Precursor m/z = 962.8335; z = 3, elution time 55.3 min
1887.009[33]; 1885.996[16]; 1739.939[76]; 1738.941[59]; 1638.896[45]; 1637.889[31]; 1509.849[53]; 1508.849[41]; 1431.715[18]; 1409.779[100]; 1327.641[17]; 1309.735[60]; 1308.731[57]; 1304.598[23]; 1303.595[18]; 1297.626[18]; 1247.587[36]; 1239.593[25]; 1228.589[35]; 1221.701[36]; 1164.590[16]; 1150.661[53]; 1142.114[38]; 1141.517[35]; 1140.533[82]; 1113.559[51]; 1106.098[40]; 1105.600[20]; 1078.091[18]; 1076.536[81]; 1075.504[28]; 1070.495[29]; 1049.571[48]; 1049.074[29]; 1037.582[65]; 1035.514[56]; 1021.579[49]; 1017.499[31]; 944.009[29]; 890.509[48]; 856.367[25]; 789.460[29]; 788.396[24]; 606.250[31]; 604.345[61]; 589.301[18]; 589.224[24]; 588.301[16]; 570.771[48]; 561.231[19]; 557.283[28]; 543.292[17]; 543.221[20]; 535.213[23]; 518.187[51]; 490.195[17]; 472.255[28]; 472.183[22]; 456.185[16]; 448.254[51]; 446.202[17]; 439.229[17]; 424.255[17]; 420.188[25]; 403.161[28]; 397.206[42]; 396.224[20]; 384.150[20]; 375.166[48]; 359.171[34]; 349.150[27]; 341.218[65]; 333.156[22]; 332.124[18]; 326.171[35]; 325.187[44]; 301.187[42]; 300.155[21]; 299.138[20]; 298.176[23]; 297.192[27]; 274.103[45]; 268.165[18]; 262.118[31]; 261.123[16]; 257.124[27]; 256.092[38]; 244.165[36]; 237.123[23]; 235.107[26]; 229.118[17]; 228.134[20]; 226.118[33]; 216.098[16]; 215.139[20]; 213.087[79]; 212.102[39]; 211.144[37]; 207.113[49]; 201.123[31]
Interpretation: ADSFNAAGGPLFTEVTSALFTK[+57.0215]GVFGPK (75%) / other (25%)
Marked peaks:
  1409.779 y13
  1739.939 y16 isotope
  1037.582 y9
  604.345 y6
  1309.735 y12 isotope
  1738.941 y16
  1308.731 y12
  1150.661 y10
  1509.849 y14 isotope
  448.254 y4
  518.187 b5-NH3
  890.509 y8
  274.103 b3
  1638.896 y15 isotope
  325.187 int(GGPL)
  301.187 y3
  1508.849 y14
  1106.098 y21++ isotope
  212.102 int(GGP)
  256.092 b3-H2O
  1221.701 y11
  244.165 y2
  1887.009 y17 isotope
  606.250 b6
  1637.889 y15
  789.460 y7
  403.161 b4-H2O
  349.150 int(SFN)
  257.124 int(NAA)
  420.188 int(SFNA)
  589.224 b6-NH3
  535.213 b5
  333.156 int(FNA)
  1105.600 y21++
  268.165 int(GPL)
  588.301 int(PLFTE)
  1885.996 y17

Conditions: Conditions of this sample: organism: SEM1b microbial consortium (Ruminiclostridium thermocellum, Coprothermobacter proteolyticus, Methanothermobacter thermautotrophicus and others); material: cells from culture; medium: spruce cellulose medium; time: 18 h. Protease for the digest: trypsin. MS2 spectra: HCD, acquired on Q Exactive.